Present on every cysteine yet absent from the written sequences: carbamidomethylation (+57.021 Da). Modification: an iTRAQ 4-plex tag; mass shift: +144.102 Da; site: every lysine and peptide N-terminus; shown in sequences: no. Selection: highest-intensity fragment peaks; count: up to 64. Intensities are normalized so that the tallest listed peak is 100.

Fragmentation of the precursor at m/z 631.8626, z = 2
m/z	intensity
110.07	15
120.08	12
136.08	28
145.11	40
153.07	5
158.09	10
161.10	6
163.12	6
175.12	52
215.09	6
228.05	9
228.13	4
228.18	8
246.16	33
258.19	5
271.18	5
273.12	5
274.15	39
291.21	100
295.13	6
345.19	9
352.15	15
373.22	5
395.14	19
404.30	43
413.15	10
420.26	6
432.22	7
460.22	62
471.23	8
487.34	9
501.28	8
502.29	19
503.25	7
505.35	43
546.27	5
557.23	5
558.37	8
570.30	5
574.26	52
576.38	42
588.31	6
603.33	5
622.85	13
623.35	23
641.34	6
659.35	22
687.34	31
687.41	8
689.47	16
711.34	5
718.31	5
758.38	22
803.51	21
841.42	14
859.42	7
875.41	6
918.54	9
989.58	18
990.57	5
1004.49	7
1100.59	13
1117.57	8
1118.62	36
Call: EADNLATLK [confident]
Chemical formula: C49[13C]6H95N13[15N]2O18; Monoisotopic mass: 1261.7122 Da; Mass error: -1.2 ppm; Bond coverage: 8 of 8; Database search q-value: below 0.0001; Protein's organism: Mus musculus; Measured neutral mass: 1261.711 Da
Identified fragments: y1 291.21, b3 460.22, b4 574.26, y3 505.35, y2 404.30, y4 576.38, whole tag 145.11, b1 274.15, a1 246.16, b5 687.34, precursor-NH3 2+ 623.35, a5 659.35, b6 758.38, y6 803.51, y8 989.58, y5 689.47, b7-H2O 841.42, b2 345.19, y3-H2O 487.34, y7 918.54, y4-H2O 558.37, b7 859.42, a3 432.22, b4-NH3 557.23, a4 546.27, NL internal 228.13

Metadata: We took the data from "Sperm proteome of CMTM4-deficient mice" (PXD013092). Sampled organism(s): Mus musculus. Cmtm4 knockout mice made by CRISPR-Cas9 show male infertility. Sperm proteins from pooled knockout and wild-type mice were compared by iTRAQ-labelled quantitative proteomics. The sample: material: sperm; itraq mix: Cmtm4 knockout and wild type. The enzyme used for digestion was trypsin. Data acquired on Q Exactive.